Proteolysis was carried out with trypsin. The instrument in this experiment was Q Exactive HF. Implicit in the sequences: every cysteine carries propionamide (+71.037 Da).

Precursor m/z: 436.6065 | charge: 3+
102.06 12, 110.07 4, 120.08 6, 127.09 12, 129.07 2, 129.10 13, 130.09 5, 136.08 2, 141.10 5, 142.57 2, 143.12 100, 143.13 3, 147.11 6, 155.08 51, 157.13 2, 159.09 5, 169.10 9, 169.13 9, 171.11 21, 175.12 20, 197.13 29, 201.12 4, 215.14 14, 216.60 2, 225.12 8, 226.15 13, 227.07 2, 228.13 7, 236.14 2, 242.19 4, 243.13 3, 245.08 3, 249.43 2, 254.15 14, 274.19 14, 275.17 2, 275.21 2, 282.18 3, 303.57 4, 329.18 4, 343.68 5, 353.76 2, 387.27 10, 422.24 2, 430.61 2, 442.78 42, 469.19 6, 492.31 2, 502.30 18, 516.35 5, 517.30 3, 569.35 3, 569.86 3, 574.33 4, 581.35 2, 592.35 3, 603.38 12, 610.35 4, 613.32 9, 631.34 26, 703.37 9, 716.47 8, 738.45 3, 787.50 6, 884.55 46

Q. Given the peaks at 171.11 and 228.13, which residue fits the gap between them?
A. Measured gap 57.02 versus residue mass 57.02: a match to glycine (G).

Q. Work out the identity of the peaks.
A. 147.11 [y_1 +K] | 275.21 [y_2 +K] | 516.35 [y_5 +GAL] | 603.38 [y_6 +S] | 716.47 [y_7 +I] | 787.50 [y_8 +A] | 884.55 [y_9 +P] | 442.78 [y_9^2] | 492.31 [y_10^2 +V] | 569.35 [y_12^2 +GP] | 171.11 [b_2 +GI] | 228.13 [b_3 +G] | 592.35 [b_7] | 581.35 [b_13^2] | 129.10 [y_1-18] | 130.09 [y_1-17] | 574.33 [b_7-18] | 143.12 [a_2] | 430.61 [p-18^3] | 127.09 [internal-GP-28] | 129.07 [internal-GA] | 141.10 [internal-PA-28] | 155.08 [internal-GP] | 169.10 [internal-PA] | 169.13 [internal-PV-28] | 197.13 [internal-PV] | 201.12 [internal-IS] | 242.19 [internal-LK] | 254.15 [internal-GPV] | 282.18 [internal-PAI] | 329.18 [internal-AISG]

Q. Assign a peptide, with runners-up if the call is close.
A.
* GIGPVPAISGALKK (almost certain)